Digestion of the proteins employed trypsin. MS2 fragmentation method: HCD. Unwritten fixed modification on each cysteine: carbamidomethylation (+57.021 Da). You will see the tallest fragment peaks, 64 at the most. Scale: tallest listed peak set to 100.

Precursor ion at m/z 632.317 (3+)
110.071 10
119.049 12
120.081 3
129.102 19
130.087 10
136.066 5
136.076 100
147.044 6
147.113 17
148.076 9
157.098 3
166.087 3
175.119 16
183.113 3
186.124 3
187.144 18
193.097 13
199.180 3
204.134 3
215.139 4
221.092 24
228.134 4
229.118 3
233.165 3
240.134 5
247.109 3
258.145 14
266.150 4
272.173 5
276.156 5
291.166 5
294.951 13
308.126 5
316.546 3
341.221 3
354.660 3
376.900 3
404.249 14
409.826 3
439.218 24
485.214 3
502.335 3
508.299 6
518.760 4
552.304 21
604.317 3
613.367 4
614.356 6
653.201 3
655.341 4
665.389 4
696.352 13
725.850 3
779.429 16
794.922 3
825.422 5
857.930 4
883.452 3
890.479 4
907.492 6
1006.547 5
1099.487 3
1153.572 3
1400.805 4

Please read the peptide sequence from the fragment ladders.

The precursor ion (m/z 632.317, charge 3+) has a neutral mass of 1893.929 Da.

y series, read from the C-terminus, beginning at water plus a proton (19.018):
y1 147.113: +128.095 = K
y2 276.156: +129.043 = E
y3 439.218: +163.062 = Y
y4 552.304: +113.086 = L/I
y5 665.389: +113.085 = L/I
y6 779.429: +114.040 = N
y7 907.492: +128.063 = Q
y8 1006.547: +99.055 = V
y9 1153.572: +147.025 = M(+15.99)
The gap from the last y ion to the whole peptide (MH+) is 741.36, which corresponds to a stretch that the mass alone does not identify

b series (read from the N-terminus; start 1.007, a proton):
b2 221.092: +220.085 = maybe G + Y; order not shown
b3 308.126: +87.034 = S

b 308.126 plus y 1153.572 differs from the neutral mass plus two protons by 434.25 = a stretch that the mass alone does not identify

So far the sequence reads (220.085 Da)S(434.25 Da)M(+15.99)VQNLLYEK, with masses in place of the unread parts. Leu and Ile weigh the same, so both are written L.

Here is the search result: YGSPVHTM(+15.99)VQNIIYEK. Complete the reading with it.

The gap of 220.085 is YG, calculated 220.085.
The gap of 434.25 is PVHT, calculated 434.228.
Total: 1893.929 Da calculated, 1893.929 Da from the precursor.

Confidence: near certain, 99%
What each peak is: 110.071 [imm. H], 129.102 [y1-H2O], 130.087 [y1-NH3], 136.076 [imm. Y], 147.113 [y1], 193.097 [a2], 221.092 [b2], 228.134 [internal VQ], 247.109 [internal M(+15.99)V], 258.145 [y2-H2O], 276.156 [y2], 308.126 [b3], 341.221 [internal NII], 439.218 [y3], 485.214 [internal VHTM(+15.99)], 552.304 [y4], 665.389 [y5], 696.352 [y11²⁺], 779.429 [y6], 857.930 [y15-NH3²⁺], 907.492 [y7], 1006.547 [y8], 1099.487 [b10-NH3], 1153.572 [y9]